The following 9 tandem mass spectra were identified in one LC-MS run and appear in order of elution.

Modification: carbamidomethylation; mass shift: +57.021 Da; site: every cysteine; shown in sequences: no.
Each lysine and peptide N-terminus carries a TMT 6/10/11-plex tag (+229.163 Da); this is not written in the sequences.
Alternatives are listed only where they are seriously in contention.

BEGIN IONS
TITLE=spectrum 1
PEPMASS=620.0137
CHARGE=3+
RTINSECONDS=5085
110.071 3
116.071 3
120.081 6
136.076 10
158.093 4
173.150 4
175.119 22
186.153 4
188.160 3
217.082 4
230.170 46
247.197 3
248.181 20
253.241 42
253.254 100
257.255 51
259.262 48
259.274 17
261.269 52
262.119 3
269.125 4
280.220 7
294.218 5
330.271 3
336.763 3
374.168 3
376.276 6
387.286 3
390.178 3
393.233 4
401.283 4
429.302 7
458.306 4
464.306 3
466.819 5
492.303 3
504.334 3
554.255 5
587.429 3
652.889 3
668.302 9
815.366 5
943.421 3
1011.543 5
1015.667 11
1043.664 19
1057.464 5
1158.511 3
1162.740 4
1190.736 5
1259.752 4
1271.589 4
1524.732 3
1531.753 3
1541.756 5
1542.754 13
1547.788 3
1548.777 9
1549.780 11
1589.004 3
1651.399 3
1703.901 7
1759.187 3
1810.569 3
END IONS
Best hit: KLTNQFNYSER
Reliability: near certain
Close rivals: none
Peak annotations:
m/z 175.119: y1
m/z 554.255: y4
m/z 668.302: y5
m/z 815.366: y6
m/z 943.421: y7
m/z 1057.464: y8
m/z 1158.511: y9
m/z 1271.589: y10
m/z 587.429: b1
m/z 294.218: b1++
m/z 401.283: b3++
m/z 458.306: b4++
m/z 1043.664: b5
m/z 1190.736: b6
m/z 652.889: b7++
m/z 158.093: y1-NH3
m/z 374.168: y3-NH3
m/z 1015.667: a5
m/z 1162.740: a6
m/z 120.081: immonium F
m/z 136.076: immonium Y
m/z 230.170: cleaved tag

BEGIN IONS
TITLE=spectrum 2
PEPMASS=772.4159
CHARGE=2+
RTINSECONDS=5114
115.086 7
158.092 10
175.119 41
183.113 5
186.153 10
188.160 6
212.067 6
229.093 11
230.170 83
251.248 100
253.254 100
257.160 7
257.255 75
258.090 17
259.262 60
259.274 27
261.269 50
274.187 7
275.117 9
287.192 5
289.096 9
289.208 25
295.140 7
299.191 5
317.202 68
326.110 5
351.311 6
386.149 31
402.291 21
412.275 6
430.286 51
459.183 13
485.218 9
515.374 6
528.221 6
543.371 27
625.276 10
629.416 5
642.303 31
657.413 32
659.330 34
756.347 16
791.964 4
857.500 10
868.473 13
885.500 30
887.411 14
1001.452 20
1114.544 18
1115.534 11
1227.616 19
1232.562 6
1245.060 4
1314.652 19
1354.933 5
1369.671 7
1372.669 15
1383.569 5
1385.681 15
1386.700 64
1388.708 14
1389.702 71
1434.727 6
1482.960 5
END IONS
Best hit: SLLNNNPCQVR
Reliability: near certain
Close rivals: none
Peak annotations:
m/z 175.119: y1
m/z 274.187: y2
m/z 659.330: y5
m/z 887.411: y7
m/z 1001.452: y8
m/z 1114.544: y9
m/z 1227.616: y10
m/z 317.202: b1
m/z 430.286: b2
m/z 543.371: b3
m/z 657.413: b4
m/z 885.500: b6
m/z 158.092: y1-NH3
m/z 257.160: y2-NH3
m/z 642.303: y5-NH3
m/z 756.347: y6-NH3
m/z 412.275: b2-H2O
m/z 868.473: b6-NH3
m/z 289.208: a1
m/z 402.291: a2
m/z 515.374: a3
m/z 629.416: a4
m/z 857.500: a6
m/z 386.149: PCQ internal
m/z 485.218: PCQV internal
m/z 230.170: cleaved tag

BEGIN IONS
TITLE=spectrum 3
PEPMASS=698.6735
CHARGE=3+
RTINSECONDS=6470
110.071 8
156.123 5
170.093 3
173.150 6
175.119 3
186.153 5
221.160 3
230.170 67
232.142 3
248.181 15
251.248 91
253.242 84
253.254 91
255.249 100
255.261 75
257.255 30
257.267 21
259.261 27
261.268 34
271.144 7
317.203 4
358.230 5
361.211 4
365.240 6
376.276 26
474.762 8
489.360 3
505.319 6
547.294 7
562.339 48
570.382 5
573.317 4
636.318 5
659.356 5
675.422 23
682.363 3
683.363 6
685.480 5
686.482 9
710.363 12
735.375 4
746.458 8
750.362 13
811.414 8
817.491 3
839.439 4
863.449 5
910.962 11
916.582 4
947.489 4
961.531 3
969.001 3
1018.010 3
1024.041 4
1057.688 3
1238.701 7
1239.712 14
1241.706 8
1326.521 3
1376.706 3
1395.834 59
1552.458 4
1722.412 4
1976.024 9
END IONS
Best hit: FDSGNLCM[Oxidation]ITGGHNLGR
Reliability: very likely
Close rivals: none
Peak annotations:
m/z 175.119: y1
m/z 232.142: y2
m/z 710.363: y7
m/z 811.414: y8
m/z 636.318: b4
m/z 750.362: b5
m/z 863.449: b6
m/z 110.071: immonium H
m/z 230.170: cleaved tag

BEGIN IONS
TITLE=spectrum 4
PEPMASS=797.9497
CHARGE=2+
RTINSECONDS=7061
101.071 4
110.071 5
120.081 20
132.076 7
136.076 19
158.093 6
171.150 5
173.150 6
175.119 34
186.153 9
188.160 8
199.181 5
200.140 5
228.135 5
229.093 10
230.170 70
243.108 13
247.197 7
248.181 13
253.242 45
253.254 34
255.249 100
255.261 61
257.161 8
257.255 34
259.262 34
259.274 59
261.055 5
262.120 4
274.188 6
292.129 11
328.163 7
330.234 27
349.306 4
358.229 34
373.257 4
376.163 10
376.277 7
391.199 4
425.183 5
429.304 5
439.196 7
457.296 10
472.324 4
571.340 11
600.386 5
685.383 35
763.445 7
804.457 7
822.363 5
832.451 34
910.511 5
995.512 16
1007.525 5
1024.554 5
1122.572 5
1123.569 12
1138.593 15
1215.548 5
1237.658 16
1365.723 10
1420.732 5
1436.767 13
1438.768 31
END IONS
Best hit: QVNNFYQVVVR
Reliability: near certain
Close rivals: none
Peak annotations:
m/z 175.119: y1
m/z 274.188: y2
m/z 373.257: y3
m/z 472.324: y4
m/z 600.386: y5
m/z 763.445: y6
m/z 910.511: y7
m/z 1024.554: y8
m/z 1138.593: y9
m/z 1237.658: y10
m/z 358.229: b1
m/z 457.296: b2
m/z 571.340: b3
m/z 685.383: b4
m/z 832.451: b5
m/z 995.512: b6
m/z 1123.569: b7
m/z 158.093: y1-NH3
m/z 257.161: y2-NH3
m/z 1007.525: y8-NH3
m/z 330.234: a1
m/z 429.304: a2
m/z 804.457: a5
m/z 328.163: VNN internal
m/z 376.163: NNF internal
m/z 391.199: YQV internal
m/z 425.183: NFY internal
m/z 439.196: FYQ internal
m/z 101.071: immonium Q
m/z 120.081: immonium F
m/z 136.076: immonium Y
m/z 230.170: cleaved tag

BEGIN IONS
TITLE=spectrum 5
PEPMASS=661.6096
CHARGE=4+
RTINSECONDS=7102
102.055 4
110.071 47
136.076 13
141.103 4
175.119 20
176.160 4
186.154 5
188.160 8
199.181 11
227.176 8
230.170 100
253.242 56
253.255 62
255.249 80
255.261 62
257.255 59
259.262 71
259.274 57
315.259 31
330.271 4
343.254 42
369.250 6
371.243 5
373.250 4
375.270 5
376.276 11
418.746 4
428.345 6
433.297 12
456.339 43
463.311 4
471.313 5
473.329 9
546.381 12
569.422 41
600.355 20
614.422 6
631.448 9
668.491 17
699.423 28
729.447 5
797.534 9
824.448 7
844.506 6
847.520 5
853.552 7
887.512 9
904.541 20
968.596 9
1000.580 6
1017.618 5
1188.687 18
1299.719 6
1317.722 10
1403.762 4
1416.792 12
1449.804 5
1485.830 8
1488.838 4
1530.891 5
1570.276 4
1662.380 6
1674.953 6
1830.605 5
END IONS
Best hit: GALEVHLVTGGCGYPGYHLGK
Reliability: very likely
Close rivals: none
Peak annotations:
m/z 376.276: y1
m/z 433.297: y2
m/z 546.381: y3
m/z 1000.580: y7
m/z 471.313: b3
m/z 600.355: b4
m/z 699.423: b5
m/z 418.746: b6++
m/z 1188.687: b10-H2O
m/z 102.055: immonium E
m/z 110.071: immonium H
m/z 136.076: immonium Y
m/z 230.170: cleaved tag
Likely interfering peptide: IIIVEGNIGTDKVR (3+, m/z 662.41): y1 175.119, b2 456.339, b3 569.422, y3 631.448, b4 668.491, b5 797.534, y5 847.520, y6 904.541, b7 968.596, y11 1416.792

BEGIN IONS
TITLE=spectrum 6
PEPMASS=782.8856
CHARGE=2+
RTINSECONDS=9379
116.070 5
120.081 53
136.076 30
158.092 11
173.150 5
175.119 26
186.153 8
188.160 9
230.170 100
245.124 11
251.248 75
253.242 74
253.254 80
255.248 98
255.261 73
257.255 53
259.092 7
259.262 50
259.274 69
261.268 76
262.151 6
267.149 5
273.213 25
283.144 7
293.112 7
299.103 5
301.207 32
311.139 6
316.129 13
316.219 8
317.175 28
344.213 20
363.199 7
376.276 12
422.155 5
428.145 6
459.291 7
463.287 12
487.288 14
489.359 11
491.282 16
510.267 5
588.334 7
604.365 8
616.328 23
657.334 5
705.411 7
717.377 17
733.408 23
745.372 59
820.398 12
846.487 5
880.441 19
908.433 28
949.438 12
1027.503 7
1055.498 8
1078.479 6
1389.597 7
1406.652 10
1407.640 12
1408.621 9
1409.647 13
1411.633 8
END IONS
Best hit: AWEEYFFTSR
Reliability: near certain
Close rivals: none
Peak annotations:
m/z 175.119: y1
m/z 262.151: y2
m/z 363.199: y3
m/z 510.267: y4
m/z 657.334: y5
m/z 820.398: y6
m/z 949.438: y7
m/z 1078.479: y8
m/z 301.207: b1
m/z 487.288: b2
m/z 616.328: b3
m/z 745.372: b4
m/z 908.433: b5
m/z 1055.498: b6
m/z 158.092: y1-NH3
m/z 245.124: y2-NH3
m/z 273.213: a1
m/z 459.291: a2
m/z 588.334: a3
m/z 717.377: a4
m/z 880.441: a5
m/z 1027.503: a6
m/z 422.155: EEY internal
m/z 120.081: immonium F
m/z 136.076: immonium Y
m/z 230.170: cleaved tag

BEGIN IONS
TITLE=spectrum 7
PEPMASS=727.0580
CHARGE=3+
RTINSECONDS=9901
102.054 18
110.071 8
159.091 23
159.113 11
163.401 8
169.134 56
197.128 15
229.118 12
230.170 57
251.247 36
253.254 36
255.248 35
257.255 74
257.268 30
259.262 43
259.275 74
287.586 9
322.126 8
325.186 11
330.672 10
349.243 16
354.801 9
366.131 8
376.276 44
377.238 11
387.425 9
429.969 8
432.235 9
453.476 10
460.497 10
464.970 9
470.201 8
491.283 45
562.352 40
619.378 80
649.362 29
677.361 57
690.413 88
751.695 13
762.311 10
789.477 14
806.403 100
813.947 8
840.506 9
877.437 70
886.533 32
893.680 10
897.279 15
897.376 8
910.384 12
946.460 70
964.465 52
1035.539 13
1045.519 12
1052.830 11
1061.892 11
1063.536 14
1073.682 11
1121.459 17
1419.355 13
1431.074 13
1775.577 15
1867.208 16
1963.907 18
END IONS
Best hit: FNWEASVETPVAGWK
Reliability: near certain
Close rivals: none
Peak annotations:
m/z 376.276: y1
m/z 562.352: y2
m/z 619.378: y3
m/z 690.413: y4
m/z 789.477: y5
m/z 886.533: y6
m/z 377.238: b1
m/z 491.283: b2
m/z 677.361: b3
m/z 806.403: b4
m/z 877.437: b5
m/z 964.465: b6
m/z 1063.536: b7
m/z 946.460: b6-H2O
m/z 1045.519: b7-H2O
m/z 349.243: a1
m/z 649.362: a3
m/z 1035.539: a7
m/z 169.134: PV-CO internal
m/z 197.128: PV internal
m/z 229.118: VE internal
m/z 325.186: PVAG internal
m/z 102.054: immonium E
m/z 159.091: immonium W
m/z 230.170: cleaved tag

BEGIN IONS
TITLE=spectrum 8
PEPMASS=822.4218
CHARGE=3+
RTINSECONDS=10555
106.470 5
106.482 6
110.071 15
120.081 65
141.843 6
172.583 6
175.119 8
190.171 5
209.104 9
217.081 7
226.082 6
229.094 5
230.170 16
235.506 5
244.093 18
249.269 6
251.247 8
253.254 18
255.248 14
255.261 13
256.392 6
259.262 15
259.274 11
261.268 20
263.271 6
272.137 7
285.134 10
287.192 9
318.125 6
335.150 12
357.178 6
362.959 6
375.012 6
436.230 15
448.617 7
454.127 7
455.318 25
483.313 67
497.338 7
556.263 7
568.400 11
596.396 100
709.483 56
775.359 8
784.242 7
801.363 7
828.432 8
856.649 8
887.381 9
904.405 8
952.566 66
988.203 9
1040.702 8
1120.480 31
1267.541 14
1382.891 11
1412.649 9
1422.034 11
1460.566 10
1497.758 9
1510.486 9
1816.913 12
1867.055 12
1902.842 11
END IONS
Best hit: GPVLLQDFVFTDEMAHFNR
Reliability: near certain
Close rivals: none
Peak annotations:
m/z 175.119: y1
m/z 436.230: y3
m/z 775.359: y6
m/z 904.405: y7
m/z 1120.480: y9
m/z 1267.541: y10
m/z 287.192: b1
m/z 483.313: b3
m/z 596.396: b4
m/z 709.483: b5
m/z 952.566: b7
m/z 272.137: y2-NH3
m/z 556.263: y4-NH3
m/z 887.381: y7-NH3
m/z 455.318: a3
m/z 568.400: a4
m/z 209.104: AH internal
m/z 217.081: TD internal
m/z 244.093: QD internal
m/z 285.134: HF internal
m/z 357.178: LQD internal
m/z 110.071: immonium H
m/z 120.081: immonium F
m/z 230.170: cleaved tag

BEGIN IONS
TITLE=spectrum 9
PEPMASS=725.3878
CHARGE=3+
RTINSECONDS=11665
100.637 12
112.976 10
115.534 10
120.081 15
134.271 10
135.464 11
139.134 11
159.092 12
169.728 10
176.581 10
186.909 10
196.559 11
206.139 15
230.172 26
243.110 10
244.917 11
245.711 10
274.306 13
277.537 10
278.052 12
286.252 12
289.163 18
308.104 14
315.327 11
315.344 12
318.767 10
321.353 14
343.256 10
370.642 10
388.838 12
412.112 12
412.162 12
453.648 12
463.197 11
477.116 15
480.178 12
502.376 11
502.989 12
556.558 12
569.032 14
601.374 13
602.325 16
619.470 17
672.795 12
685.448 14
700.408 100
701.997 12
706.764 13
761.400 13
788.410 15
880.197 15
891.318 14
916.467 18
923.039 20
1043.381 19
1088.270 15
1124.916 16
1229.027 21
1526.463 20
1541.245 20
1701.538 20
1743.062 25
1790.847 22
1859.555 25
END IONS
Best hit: LLEDPFSLNQWLAENR
Reliability: very likely
Close rivals: none
Peak annotations:
m/z 289.163: y2
m/z 602.325: y5
m/z 788.410: y6
m/z 916.467: y7
m/z 343.256: b1
m/z 700.408: b4
m/z 120.081: immonium F
m/z 159.092: immonium W
m/z 230.172: cleaved tag

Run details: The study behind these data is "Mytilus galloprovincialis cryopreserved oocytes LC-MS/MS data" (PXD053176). Sample origin: Mytilus galloprovincialis. Experimental condition: material: oocytes; multiplexed conditions: seawater control, DMSO 1.5 M, ethylene glycol 1.5 M, each cryoprotectant with flash freezing or monitored slow freezing; fraction: 6. Digestion enzyme: trypsin. Spectra were acquired on LTQ Orbitrap Elite.